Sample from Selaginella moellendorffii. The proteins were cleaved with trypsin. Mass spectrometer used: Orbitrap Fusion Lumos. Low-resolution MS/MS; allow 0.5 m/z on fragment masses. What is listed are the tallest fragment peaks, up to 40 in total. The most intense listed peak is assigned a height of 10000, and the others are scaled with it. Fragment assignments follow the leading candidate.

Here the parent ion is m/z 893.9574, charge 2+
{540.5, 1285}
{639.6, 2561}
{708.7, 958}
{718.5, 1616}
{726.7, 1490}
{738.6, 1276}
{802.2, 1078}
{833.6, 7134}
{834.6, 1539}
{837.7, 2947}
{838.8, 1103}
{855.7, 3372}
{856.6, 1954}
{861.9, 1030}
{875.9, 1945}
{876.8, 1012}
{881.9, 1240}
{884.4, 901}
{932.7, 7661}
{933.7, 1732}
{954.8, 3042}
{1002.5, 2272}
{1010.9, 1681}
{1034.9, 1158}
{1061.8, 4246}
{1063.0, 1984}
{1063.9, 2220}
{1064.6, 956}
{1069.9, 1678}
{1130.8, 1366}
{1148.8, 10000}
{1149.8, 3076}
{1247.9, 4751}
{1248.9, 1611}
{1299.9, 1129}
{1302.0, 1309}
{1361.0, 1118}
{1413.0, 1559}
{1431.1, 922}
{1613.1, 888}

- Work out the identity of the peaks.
  718.5 y6; 833.6 y7 +D; 932.7 y8 +V; 1061.8 y9 +E; 1148.8 y10 +S; 1247.9 y11 +V; 1361.0 y12 +I; 802.2 y14++ +IE; 540.5 b5; 639.6 b6 +V; 726.7 b7 +S; 855.7 b8 +E; 954.8 b9 +V; 1069.9 b10 +D; 1299.9 b12 +DD; 1413.0 b13 +L; 1613.1 b15 +AE; 1130.8 y10-H2O; 708.7 b7-H2O; 837.7 b8-H2O; 834.6 y7 iso1; 838.8 b8-H2O iso1; 856.6 b8 iso1; 933.7 y8 iso1; 1149.8 y10 iso1; 1248.9 y11 iso1

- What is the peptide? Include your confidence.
  ALIEIVSEVDDDLAER
Probability correct: 99%